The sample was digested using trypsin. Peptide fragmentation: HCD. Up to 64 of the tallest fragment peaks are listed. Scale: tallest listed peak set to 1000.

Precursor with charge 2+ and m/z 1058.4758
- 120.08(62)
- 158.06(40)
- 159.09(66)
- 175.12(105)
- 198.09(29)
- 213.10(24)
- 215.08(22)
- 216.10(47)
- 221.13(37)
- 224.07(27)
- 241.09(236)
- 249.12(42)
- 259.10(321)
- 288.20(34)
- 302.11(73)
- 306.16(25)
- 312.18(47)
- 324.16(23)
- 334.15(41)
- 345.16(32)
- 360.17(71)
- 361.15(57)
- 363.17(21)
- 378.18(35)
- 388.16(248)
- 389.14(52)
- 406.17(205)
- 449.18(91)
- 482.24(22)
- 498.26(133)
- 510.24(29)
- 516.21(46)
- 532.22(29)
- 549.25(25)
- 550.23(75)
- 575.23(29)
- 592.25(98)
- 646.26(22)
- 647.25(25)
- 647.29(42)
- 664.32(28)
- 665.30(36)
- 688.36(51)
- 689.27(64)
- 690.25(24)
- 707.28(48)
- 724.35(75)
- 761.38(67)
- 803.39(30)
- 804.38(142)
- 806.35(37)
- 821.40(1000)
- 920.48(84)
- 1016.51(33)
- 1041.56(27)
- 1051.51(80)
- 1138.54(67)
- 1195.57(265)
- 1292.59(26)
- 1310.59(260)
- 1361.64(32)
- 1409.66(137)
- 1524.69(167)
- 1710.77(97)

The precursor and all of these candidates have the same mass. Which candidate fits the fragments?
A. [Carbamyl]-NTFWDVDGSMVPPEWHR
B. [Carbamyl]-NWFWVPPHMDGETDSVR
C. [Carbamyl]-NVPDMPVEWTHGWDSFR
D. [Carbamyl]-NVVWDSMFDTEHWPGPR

Selected: A, [Carbamyl]-NTFWDVDGSMVPPEWHR. Tally of matched b and y ions: 19 for A, 2 for B, 2 for C and 2 for D.

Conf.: near certain
Identified fragments:
175.12 y1
312.18 y2
498.26 y3
724.35 y5
821.40 y6
920.48 y7
1051.51 y8
1138.54 y9
1195.57 y10
1310.59 y11
1409.66 y12
1524.69 y13
1710.77 y14
158.06 b1
259.10 b2
406.17 b3
592.25 b4
707.28 b5
806.35 b6
803.39 y6-H2O
804.38 y6-NH3
1292.59 y11-H2O
241.09 b2-H2O
388.16 b3-H2O
389.14 b3-NH3
575.23 b4-NH3
689.27 b5-H2O
690.25 b5-NH3
378.18 a3
221.13 int. TF-CO
249.12 int. TF
302.11 int. WD
306.16 int. FW-CO
324.16 int. PPE
334.15 int. FW
449.18 int. FWD
510.24 int. PPEW
516.21 int. WDVD
550.23 int. TFWD
647.29 int. PPEWH
120.08 imm. F
159.09 imm. W